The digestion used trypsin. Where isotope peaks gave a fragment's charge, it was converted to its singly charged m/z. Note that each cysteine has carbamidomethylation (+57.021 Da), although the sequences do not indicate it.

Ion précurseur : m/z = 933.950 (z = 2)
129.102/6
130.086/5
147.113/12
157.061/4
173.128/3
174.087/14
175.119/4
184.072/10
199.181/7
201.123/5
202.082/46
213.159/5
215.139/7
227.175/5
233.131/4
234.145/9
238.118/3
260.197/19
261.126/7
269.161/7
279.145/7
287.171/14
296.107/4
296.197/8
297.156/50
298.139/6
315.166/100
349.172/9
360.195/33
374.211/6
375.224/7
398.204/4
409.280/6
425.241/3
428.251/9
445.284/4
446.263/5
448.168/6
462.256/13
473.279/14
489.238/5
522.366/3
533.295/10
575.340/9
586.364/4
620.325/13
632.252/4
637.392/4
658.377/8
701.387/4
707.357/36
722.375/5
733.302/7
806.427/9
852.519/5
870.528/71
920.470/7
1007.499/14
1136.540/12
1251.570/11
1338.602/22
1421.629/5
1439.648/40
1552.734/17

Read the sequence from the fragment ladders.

The neutral mass of the precursor (m/z 933.950, 2+) is 1865.885 Da.

y ladder from the C-terminus, baseline water + proton = 19.018:
y1 147.113: +128.095 = K
y2 260.197: +113.084 = L/I
y3 375.224: +115.027 = D
y4 446.263: +71.039 = A
y5 533.295: +87.032 = S
y6 620.325: +87.030 = S
y7 707.357: +87.032 = S
y8 806.427: +99.070 = V
y9 920.470: +114.043 = N
y10 1007.499: +87.029 = S
y11 1136.540: +129.041 = E
y12 1251.570: +115.030 = D
y13 1338.602: +87.032 = S
y14 1439.648: +101.046 = T
y15 1552.734: +113.086 = L/I
Gap from the last y ion to MH+: 314.16 = a gap (could be K + W, in either order)

b ladder as read from the N-terminus, with a proton (1.007) as the base:
b2 202.082: +201.075 = a gap (could be N + S, in either order)
b3 315.166: +113.084 = L/I
b4 428.251: +113.085 = L/I
b? 1421.629: +993.378 = an unresolved gap

That gives (201.075 Da)LLTSDESNVSSSADLK; these steps do not settle the rest. Read L as L or I.

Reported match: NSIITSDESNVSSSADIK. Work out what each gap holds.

NS accounts for the 201.075 gap (calc. 201.075).
Its calculated mass is 1865.885 Da, and the precursor gives 1865.885.

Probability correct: 99%
Annotation:
* 147.113 = y1 +K
* 260.197 = y2 +I
* 375.224 = y3 +D
* 446.263 = y4 +A
* 533.295 = y5 +S
* 620.325 = y6 +S
* 707.357 = y7 +S
* 806.427 = y8 +V
* 920.470 = y9 +N
* 1007.499 = y10 +S
* 1136.540 = y11 +E
* 1251.570 = y12 +D
* 1338.602 = y13 +S
* 1439.648 = y14 +T
* 1552.734 = y15 +I
* 202.082 = b2 +NS
* 315.166 = b3 +I
* 428.251 = b4 +I
* 1421.629 = b14
* 129.102 = y1-H2O
* 130.086 = y1-NH3
* 184.072 = b2-H2O
* 297.156 = b3-H2O
* 298.139 = b3-NH3
* 174.087 = a2
* 287.171 = a3
* 173.128 = int(SI-CO)
* 199.181 = int(II-CO)
* 201.123 = int(SI)
* 215.139 = int(IT)
* 227.175 = int(II)